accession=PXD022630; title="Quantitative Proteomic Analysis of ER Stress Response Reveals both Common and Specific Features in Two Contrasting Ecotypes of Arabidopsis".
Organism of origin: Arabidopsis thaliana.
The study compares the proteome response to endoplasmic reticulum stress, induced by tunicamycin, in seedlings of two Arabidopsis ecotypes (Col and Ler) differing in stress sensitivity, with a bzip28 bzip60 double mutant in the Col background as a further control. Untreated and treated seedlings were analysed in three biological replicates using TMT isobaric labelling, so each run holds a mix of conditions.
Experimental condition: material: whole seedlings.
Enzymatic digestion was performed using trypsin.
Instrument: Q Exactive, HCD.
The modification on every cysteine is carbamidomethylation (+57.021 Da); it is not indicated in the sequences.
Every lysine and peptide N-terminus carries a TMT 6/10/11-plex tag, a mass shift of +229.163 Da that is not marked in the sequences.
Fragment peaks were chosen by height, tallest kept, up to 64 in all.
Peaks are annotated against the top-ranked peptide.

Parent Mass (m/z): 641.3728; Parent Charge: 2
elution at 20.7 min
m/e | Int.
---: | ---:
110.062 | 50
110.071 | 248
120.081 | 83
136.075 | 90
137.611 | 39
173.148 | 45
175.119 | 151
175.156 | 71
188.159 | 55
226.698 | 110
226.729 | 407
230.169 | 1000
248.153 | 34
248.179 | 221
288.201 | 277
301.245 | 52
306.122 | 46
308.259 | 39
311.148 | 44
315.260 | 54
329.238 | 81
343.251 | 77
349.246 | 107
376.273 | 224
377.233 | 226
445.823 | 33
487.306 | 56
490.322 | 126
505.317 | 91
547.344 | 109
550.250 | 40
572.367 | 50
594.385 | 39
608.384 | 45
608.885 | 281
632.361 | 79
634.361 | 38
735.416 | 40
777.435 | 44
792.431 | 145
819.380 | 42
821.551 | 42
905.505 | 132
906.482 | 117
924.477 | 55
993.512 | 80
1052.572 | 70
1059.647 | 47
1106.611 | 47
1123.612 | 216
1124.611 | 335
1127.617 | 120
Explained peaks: 120.081 = imm. F; 230.169 = intact tag; 349.246 = a1; 376.273 = y1; 377.233 = b1; 487.306 = y2-18; 490.322 = b2; 505.317 = y2; 632.361 = p-18^2+; 634.361 = y3; 777.435 = b5; 792.431 = y5; 905.505 = y6; 906.482 = b6
Candidates:
#1 FISAEEK	high
Mods: only the fixed ones | Theoretical neutral mass: 1280.7382 Da | Cleavages seen: 5 of 6 | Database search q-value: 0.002 | Residues whose order the peaks leave open: S3-A4